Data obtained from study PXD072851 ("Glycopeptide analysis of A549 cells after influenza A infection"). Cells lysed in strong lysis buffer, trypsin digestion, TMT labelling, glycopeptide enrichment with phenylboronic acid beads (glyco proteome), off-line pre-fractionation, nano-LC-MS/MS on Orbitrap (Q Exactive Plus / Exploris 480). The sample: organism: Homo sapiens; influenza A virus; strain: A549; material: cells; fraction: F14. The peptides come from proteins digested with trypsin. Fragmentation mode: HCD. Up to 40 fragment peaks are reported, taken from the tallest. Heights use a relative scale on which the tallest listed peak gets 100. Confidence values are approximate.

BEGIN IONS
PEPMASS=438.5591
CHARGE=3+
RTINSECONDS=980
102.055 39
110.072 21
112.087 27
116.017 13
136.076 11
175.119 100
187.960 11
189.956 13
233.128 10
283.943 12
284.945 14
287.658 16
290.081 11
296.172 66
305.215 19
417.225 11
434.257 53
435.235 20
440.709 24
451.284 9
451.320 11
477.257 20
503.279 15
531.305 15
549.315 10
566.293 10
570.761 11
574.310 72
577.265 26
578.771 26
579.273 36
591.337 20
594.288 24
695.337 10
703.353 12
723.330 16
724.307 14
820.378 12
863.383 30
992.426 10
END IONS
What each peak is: y1 at 175.12, y4 at 591.34, y4++ at 296.17, y6++ at 440.71, b1 at 434.26, b2 at 594.29, b3 at 723.33, b4 at 820.38, y3-NH3 at 477.26, y4-NH3 at 574.31, y4-NH3++ at 287.66, y5-NH3 at 703.35, y6-NH3 at 863.38, a2 at 566.29, a3 at 695.34, internal-C[Carbamidomethyl]E at 290.08, internal-PYR at 417.23, imm(E) at 102.06, imm(R-NH3) at 112.09, imm(Y) at 136.08, cleaved tag at 305.22
Proposed sequence: [TMTpro]-EC[Carbamidomethyl]EPYRR (near certain)
PTMs: a TMTpro tag on the N-terminus and carbamidomethylation on C2 | Calculated mass: 1312.6519 Da | Precursor mass error: +2.7 ppm | Matched intensity: 67% | Protein match: Cell cycle control protein 50A (TMEM30A, Q9NV96) | Residues: 156-162 | Measured neutral mass: 1312.655 Da